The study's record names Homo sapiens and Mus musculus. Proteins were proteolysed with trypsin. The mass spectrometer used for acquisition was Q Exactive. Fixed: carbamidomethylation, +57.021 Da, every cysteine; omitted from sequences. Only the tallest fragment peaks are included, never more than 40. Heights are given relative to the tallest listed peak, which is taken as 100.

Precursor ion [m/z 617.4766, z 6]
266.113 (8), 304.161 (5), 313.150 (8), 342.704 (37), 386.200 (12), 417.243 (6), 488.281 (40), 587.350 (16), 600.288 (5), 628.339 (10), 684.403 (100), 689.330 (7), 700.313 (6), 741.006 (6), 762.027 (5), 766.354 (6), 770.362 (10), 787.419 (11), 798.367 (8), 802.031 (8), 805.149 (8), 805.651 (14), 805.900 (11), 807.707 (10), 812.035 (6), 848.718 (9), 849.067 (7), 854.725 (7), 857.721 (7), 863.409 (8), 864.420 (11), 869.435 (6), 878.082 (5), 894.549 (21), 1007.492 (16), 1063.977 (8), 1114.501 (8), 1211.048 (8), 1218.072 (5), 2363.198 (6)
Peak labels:
304.16: y2
417.24: y3
488.28: y4
587.35: y5
684.40: y6
342.70: y6²⁺
894.55: y8
787.42: y14²⁺
386.20: b4
Top candidate: TVQGPPTSDDIFEREYKYGAHNYHPLPVALER - high
PTMs: none
Elemental formula: C167H247N45O51
Theoretical neutral mass: 3698.8118 Da
Mass error: +1.1 ppm
Backbone bonds with an ion: 8 of 31
Protein: Ornithine aminotransferase, mitochondrial (OAT, P04181)